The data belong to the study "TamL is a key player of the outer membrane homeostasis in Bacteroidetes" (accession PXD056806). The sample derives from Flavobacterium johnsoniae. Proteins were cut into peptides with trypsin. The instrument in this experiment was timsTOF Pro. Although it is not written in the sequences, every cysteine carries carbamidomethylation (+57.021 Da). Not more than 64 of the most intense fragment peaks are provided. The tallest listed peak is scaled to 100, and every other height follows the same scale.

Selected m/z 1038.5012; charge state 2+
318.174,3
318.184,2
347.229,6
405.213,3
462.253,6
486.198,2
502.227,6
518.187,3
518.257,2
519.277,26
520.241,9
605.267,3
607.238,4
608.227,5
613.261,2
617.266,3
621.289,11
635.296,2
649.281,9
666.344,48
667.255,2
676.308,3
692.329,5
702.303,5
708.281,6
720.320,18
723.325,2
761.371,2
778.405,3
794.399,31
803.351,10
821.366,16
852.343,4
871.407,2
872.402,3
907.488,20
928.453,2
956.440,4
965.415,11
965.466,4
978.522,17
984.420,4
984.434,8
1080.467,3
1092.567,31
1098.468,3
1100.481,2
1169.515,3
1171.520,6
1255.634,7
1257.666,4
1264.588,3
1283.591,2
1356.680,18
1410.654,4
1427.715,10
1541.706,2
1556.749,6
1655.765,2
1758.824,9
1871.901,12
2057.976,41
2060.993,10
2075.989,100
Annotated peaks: y(3) +LSK at 347.229; y(4) +D at 462.253; y(5) +G at 519.277; y(6) +F at 666.344; y(7) +Q at 794.399; y(8) +L at 907.488; y(9) +A at 978.522; y(10) +N at 1092.567; y(11) +Y at 1255.634; y(12) +T at 1356.680; y(13) +A at 1427.715; y(14) +E at 1556.749; y(16) +SD at 1758.824; y(17) +I at 1871.901; b(3) +GFI at 318.184; b(4) +S at 405.213; b(5) +D at 520.241; b(6) +E at 649.281; b(7) +A at 720.320; b(8) +T at 821.366; b(9) +Y at 984.434; b(10) +N at 1098.468; b(11) +A at 1169.515; b(13) +LQ at 1410.654; y(16)-NH3++ at 871.407; b(5)-H2O at 502.227; b(7)-H2O at 702.303; b(8)-H2O at 803.351; b(10)-H2O at 1080.467; b(12)-H2O at 1264.588; a(6) at 621.289; a(7) at 692.329; a(9) at 956.440; parent at 2075.989
Leading candidate: GFISDEATYNALQFGDLSK
Confidence in the match: very high, 99%
PTMs: none
Elemental formula: C93H138N22O32
Precursor mass error: +1.5 ppm
Explained intensity: 77%
Cleavages seen: 15 of 18